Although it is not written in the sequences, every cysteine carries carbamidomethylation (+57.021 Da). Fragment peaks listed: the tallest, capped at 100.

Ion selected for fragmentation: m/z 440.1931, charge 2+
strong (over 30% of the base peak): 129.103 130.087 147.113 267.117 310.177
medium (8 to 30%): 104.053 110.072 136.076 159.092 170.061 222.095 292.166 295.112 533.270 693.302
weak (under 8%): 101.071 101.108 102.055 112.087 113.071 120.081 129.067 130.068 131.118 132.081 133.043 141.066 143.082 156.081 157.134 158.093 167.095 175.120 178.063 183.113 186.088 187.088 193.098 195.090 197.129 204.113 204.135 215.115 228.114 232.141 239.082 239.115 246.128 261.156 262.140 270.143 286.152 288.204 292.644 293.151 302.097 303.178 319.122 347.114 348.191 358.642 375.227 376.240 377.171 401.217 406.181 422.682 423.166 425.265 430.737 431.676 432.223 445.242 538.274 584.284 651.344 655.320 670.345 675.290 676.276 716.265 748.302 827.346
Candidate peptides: {"WCTEAGR": "99%"}
Mods: only the fixed ones
Elemental formula: C36H54N12O12S
Calculated monoisotopic mass: 878.3705 Da
Explained intensity: 19%
Backbone bonds with an ion: 6 of 6
Neutral mass: 878.372 Da
Residues the ladder does not order: none
Peak labels: 102.055 (imm. E); 112.087 (imm. R-NH3); 133.043 (imm. C(cam)); 158.093 (y1-NH3); 159.092 (imm. W); 175.120 (y1); 215.115 (y2-NH3); 232.141 (y2); 286.152 (y3-NH3); 303.178 (y3); 319.122 (a2); 431.676 (precursor-NH3²⁺); 432.223 (y4); 533.270 (y5); 675.290 (y6-H2O); 676.276 (y6-NH3); 693.302 (y6)

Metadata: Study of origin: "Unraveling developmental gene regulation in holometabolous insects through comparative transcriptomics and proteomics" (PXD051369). Organism(s): Bombyx mori. Recorded for this sample: material: whole animal; time: pupa, day 3 post-pupation; stage: pupa. Enzymatic digestion was performed using trypsin. How were the spectra acquired? On Orbitrap Exploris 480, using HCD.